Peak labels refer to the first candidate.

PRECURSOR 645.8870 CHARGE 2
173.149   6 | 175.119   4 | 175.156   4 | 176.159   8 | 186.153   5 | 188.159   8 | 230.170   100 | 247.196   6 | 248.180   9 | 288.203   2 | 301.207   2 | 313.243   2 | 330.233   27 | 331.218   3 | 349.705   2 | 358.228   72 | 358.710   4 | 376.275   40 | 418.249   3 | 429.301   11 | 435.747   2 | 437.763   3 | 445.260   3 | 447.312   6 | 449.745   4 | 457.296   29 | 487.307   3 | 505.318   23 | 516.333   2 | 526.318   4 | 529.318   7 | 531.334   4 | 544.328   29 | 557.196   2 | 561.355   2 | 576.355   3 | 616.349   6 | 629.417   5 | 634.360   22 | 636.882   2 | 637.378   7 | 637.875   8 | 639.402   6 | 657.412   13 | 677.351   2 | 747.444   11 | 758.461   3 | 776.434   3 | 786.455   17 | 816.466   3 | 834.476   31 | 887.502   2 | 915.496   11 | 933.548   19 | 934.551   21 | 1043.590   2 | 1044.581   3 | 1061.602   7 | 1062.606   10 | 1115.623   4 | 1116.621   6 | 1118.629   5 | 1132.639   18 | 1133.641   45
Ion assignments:
230.170,tag ion
358.228,b1
376.275,y1
834.476,y5
457.296,b2
544.328,b3
330.233,a1
505.318,y2
634.360,y3
934.551,y6+i
933.548,y6
786.455,b5
657.412,b4
747.444,y4
429.301,a2
915.496,b6
637.875,parent-17(2+)+i
637.378,parent-17(2+)
616.349,y3-18
639.402,b4-18
629.417,a4
526.318,b3-18
487.307,y2-18
816.466,y5-18
758.461,a5
516.333,a3
636.882,parent-18(2+)
887.502,a6
Proposed sequence: [TMT6plex]-QVSIEEK[TMT6plex]
Match confidence: 99%
Alternative assignments: nothing close
Mods: a TMT 6/10/11-plex tag on the N-terminus and a TMT 6/10/11-plex tag on K7
Calculated mass: 1289.7597 Da
Precursor error: -0.2 ppm
Backbone bonds with an ion: 6 of 6
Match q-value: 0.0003
Taxon: Drosophila melanogaster
Residues the ladder does not order: none

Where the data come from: The sample was taken from Drosophila melanogaster. The sample: run type: fraction series; strain: w1118; material: thorax (skeletal muscle), male; mixed conditions: age 1 week and 8 weeks; fraction: 10. Protease for the digest: trypsin. The spectra come from Orbitrap Fusion, and fragmentation was by HCD.